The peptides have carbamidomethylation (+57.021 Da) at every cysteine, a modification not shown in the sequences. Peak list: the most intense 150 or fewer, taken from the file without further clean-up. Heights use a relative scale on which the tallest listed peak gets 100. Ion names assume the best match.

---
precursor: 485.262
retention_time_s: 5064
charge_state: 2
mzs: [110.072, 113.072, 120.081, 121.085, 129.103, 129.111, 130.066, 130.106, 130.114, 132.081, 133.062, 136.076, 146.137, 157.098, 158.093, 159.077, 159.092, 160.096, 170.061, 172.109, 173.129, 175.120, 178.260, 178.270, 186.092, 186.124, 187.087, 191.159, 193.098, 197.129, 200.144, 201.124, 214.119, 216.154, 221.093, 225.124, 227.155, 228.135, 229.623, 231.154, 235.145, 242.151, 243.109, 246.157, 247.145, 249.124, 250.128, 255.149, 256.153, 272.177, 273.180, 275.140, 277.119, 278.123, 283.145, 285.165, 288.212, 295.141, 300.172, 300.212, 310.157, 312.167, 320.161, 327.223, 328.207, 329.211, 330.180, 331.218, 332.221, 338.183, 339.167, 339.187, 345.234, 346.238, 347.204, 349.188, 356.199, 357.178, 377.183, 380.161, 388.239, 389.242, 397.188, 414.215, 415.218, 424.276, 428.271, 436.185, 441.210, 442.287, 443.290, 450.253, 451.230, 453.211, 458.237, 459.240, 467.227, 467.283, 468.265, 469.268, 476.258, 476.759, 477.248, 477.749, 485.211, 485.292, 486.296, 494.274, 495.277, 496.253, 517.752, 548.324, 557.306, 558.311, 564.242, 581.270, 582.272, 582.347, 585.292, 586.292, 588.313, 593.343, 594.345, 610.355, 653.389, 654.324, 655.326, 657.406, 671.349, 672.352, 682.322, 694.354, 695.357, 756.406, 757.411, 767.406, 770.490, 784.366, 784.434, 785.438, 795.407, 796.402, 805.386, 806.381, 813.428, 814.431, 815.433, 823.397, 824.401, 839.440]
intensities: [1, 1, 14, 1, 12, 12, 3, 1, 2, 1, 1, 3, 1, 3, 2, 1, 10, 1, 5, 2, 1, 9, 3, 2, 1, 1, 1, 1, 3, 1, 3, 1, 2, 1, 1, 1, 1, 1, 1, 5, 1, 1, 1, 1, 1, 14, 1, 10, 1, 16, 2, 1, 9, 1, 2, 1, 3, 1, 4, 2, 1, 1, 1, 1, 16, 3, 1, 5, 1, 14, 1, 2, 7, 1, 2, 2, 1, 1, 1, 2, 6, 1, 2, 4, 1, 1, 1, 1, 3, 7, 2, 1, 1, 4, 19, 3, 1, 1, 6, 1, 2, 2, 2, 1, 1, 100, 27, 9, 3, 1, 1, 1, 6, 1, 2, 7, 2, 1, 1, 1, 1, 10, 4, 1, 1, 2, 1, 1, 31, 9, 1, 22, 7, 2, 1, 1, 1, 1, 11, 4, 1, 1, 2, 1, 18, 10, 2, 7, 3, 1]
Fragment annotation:
b5-H2O+: 458.24
y7+: 813.43
Imm-F: 120.08
a2+: 129.10
y5+: 593.34
y7+ isotope: 814.43
y1+: 175.12
y4+: 494.27
y5+ isotope: 594.35
b5-H2O+ isotope: 459.24
Imm-Y: 136.08
b2+: 157.10
y4+ isotope: 495.28
y7+ 2nd isotope: 815.43
y1-NH3+: 158.09
b3+: 214.12
a4+: 349.19
y6+: 756.41
y4-NH3+: 477.25
y3+: 347.20
b8+: 795.41
y6+ isotope: 757.41
a3+: 186.12
a8+: 767.41
VGY internal: 320.16
y2+: 246.16
b4+: 377.18
Imm-F isotope: 121.09
GYVF internal: 467.23
a2+ isotope: 130.11
y3-NH3+: 330.18
Candidate: GVGYVFTAR
Confidence: 99%
Modified residues: none
Chemical formula: C45H68N12O12
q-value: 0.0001
Protein: Regulatory protein VirG (RHE_PF00530, Q2JYB7)
Position in protein: 231-239
Observed mass: 968.509 Da
Another precursor seems to contribute: FELQDYR [z=2] - b2+ 277.12, y2+ 338.18, y3+ 453.21, y4+ 581.27, y5+ 694.35, y6+ 823.40

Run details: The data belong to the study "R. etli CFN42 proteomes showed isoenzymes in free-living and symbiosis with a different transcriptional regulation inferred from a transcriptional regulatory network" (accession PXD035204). Derived from Rhizobium etli CFN 42. Sample details: strain: CFN42; material: free-living cells; setting: free-living culture; time: 6 h growth; medium: minimal medium with ammonium chloride and succinate. The digesting enzyme was trypsin. Run on LTQ, fragmented with HCD.